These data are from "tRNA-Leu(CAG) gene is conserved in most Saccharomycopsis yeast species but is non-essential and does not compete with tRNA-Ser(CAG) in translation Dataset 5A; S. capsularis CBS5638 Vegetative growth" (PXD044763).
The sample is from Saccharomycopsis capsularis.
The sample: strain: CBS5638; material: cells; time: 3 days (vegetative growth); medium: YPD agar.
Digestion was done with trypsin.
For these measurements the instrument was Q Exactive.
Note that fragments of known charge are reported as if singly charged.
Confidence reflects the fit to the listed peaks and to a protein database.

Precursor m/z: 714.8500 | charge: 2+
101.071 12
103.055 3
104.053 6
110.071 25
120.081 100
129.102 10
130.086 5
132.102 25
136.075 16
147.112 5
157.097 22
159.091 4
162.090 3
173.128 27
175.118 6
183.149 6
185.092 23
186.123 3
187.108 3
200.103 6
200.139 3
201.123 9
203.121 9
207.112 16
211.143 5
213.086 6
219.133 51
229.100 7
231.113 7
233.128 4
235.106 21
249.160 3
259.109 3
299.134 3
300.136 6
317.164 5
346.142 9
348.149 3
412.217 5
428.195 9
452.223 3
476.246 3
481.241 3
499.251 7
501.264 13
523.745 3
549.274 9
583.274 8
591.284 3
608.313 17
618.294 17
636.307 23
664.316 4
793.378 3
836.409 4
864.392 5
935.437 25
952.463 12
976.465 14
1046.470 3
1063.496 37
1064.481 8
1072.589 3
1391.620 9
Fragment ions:
y1 +I: 132.102
y2 +S: 219.133
b2 +SP: 185.092
b5 +SNL: 499.251
b6 +H: 636.307
b8 +PM: 864.392
b9 +A: 935.437
b10 +Q: 1063.496
y2-H2O: 201.123
y4-H2O: 476.246
b5-H2O: 481.241
b6-H2O: 618.294
b10-NH3: 1046.470
b10-NH3²⁺: 523.745
a2: 157.097
a6: 608.313
a8: 836.409
internal AQ: 200.103
internal FS-CO: 207.112
internal PM: 229.100
internal FS: 235.106
internal PSN: 299.134
internal PMA: 300.136
internal PSNL: 412.217
internal PMAQ: 428.195
internal SNLH: 452.223
internal PSNLH: 549.274
immonium Q: 101.071
immonium M: 104.053
immonium H: 110.071
immonium F: 120.081
Peptide candidates:
#1 SPSNLHPMAQFSI (99%)
Modifications: none
Calculated mass: 1427.6867 Da
Intensity explained: 69%
Backbone bonds with an ion: 8 of 12
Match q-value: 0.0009
Stretches of unproven order: S1-P2, S3-L5, P7-M8